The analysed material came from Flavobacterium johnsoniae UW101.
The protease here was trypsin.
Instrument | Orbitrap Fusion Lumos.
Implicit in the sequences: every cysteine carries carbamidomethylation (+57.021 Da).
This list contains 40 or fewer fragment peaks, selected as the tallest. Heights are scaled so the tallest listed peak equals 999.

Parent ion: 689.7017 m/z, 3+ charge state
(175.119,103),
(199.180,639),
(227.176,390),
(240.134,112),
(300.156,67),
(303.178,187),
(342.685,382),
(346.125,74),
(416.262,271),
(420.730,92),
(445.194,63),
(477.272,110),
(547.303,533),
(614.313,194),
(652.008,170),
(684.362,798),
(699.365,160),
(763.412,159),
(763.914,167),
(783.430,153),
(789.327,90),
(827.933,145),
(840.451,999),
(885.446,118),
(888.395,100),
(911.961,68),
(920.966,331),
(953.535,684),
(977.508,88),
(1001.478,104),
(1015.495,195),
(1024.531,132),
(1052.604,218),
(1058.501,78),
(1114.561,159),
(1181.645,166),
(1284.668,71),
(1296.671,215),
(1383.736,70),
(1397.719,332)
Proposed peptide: ILADEKTDEVLGVHMIGAR [0.99]
PTMs: none | Formula: C89H151N25O29S | Calculated monoisotopic mass: 2066.0830 Da | Precursor error: +0.1 ppm | Backbone bonds with an ion: 17 of 18 | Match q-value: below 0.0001 | From protein: Dihydrolipoyl dehydrogenase (Fjoh_2133, A5FI10)
Assignments:
- 840.451: y8
- 684.362: y6
- 953.535: y9
- 199.180: a2
- 547.303: y5
- 227.176: b2
- 342.685: y6^2
- 1397.719: y13
- 920.966: y17^2
- 416.262: y4
- 1052.604: y10
- 1296.671: y12
- 1015.495: b9
- 614.313: y17^3
- 303.178: y3
- 652.008: y18^3
- 763.914: y14^2 isotope
- 1181.645: y11
- 699.365: y13^2
- 763.412: y14^2
- 1114.561: b10
- 783.430: y7
- 827.933: y15^2
- 885.446: y16^2
- 477.272: y9^2
- 175.119: y1
- 420.730: y8^2
- 977.508: y18^2
- 346.125: int. TDE
- 1284.668: b12
- 1383.736: b13
- 911.961: y17-18^2
- 300.156: int. LAD
- 445.194: int. TDEV